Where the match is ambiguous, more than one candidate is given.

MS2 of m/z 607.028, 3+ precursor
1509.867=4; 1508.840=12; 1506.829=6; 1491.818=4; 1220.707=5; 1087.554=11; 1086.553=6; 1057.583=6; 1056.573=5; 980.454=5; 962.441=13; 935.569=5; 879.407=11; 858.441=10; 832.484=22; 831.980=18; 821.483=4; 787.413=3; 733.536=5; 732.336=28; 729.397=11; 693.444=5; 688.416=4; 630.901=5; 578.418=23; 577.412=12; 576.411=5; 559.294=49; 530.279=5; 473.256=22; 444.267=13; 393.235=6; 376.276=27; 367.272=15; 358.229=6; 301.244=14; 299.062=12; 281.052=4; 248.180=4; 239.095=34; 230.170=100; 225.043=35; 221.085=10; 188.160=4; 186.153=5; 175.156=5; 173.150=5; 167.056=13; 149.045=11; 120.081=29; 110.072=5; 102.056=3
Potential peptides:
- [TMT6plex]-VDDVAELDK[TMT6plex]K[TMT6plex], very strong, 99%
PTMs: a TMT 6/10/11-plex tag on the N-terminus, a TMT 6/10/11-plex tag on K9 and a TMT 6/10/11-plex tag on K10
Theoretical neutral mass: 1818.0707 Da
Explained intensity: 39%
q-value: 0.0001
Protein match: Alpha-1,4 glucan phosphorylase (pygl, Q5RKM9)
Identified fragments: 102.056 [immonium E] | 230.170 [cleaved tag] | 301.244 [a1] | 367.272 [y2 2+] | 376.276 [y1] | 444.267 [b2] | 559.294 [b3] | 630.901 [y7 2+] | 688.416 [y8 2+] | 729.397 [b5] | 733.536 [y2] | 858.441 [b6] | 1086.553 [b8]

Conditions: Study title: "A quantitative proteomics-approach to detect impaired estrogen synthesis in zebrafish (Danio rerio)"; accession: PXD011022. The sample material stems from Danio rerio. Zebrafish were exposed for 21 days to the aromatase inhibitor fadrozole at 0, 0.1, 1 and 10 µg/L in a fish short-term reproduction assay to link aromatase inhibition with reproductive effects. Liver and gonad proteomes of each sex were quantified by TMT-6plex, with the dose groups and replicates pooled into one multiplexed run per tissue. Conditions of this sample: material: liver; time: 21 days exposure. The sample was digested using trypsin. Data were collected on Q Exactive.